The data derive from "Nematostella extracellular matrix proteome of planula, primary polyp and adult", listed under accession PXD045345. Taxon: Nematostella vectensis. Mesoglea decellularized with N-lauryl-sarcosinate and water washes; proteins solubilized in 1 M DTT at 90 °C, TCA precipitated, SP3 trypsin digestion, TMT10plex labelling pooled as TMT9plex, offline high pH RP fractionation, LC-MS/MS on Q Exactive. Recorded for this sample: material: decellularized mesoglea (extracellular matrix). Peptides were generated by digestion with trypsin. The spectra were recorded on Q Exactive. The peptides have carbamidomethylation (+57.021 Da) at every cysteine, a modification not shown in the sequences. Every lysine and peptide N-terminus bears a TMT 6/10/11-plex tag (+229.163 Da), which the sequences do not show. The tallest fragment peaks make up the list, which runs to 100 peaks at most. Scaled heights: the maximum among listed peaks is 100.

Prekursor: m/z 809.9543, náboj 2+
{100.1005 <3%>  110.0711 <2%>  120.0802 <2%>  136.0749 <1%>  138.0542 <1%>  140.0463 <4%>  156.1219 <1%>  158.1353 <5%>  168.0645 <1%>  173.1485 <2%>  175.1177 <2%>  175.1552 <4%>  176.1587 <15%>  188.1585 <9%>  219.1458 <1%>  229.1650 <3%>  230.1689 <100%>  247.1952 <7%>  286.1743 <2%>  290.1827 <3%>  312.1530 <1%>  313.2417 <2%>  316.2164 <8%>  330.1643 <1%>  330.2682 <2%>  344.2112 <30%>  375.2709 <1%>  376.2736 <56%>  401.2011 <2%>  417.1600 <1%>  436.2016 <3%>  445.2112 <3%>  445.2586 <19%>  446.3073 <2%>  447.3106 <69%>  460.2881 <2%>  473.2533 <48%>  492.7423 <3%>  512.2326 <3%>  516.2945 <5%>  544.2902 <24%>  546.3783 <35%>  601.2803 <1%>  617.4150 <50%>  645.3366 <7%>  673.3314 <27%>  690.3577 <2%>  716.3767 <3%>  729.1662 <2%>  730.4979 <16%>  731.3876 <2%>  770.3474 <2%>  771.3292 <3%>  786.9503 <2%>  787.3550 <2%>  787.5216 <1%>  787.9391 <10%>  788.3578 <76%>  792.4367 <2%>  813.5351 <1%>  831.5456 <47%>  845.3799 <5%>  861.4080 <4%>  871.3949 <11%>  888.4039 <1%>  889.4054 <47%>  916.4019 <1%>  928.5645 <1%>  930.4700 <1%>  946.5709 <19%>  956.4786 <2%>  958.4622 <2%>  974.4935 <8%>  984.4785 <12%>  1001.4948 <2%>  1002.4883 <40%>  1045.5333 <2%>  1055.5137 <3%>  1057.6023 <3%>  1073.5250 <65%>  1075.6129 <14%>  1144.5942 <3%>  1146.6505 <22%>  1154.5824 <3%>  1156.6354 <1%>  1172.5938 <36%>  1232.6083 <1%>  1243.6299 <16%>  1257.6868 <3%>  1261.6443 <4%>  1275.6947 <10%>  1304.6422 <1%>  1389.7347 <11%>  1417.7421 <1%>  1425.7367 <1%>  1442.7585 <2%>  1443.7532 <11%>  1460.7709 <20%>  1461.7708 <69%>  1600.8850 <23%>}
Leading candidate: NEAEDTIAVAK
ID confidence: confident
Modified residues: only the fixed ones
Precursor error: -2.4 ppm
Share of listed intensity explained: 78%
Species: Nematostella vectensis
Neutral mass: 1617.894 Da
Order not shown by the fragments: none
Ion assignments:
- 376.2736: y1
- 447.3106: y2
- 546.3783: y3
- 617.4150: y4
- 730.4979: y5
- 831.5456: y6
- 946.5709: y7
- 1075.6129: y8
- 1146.6505: y9
- 1275.6947: y10
- 344.2112: b1
- 473.2533: b2
- 544.2902: b3
- 673.3314: b4
- 788.3578: b5
- 889.4054: b6
- 1002.4883: b7
- 1073.5250: b8
- 1172.5938: b9
- 1243.6299: b10
- 813.5351: y6-18
- 928.5645: y7-18
- 1057.6023: y8-18
- 1257.6868: y10-18
- 770.3474: b5-18
- 771.3292: b5-17
- 871.3949: b6-18
- 984.4785: b7-18
- 1055.5137: b8-18
- 1154.5824: b9-18
- 316.2164: a1
- 445.2586: a2
- 516.2945: a3
- 645.3366: a4
- 861.4080: a6
- 974.4935: a7
- 1045.5333: a8
- 1144.5942: a9
- 286.1743: internal TIA
- 312.1530: internal DTI-18
- 330.1643: internal DTI
- 401.2011: internal DTIA
- 417.1600: internal AEDT
- 230.1689: tag ion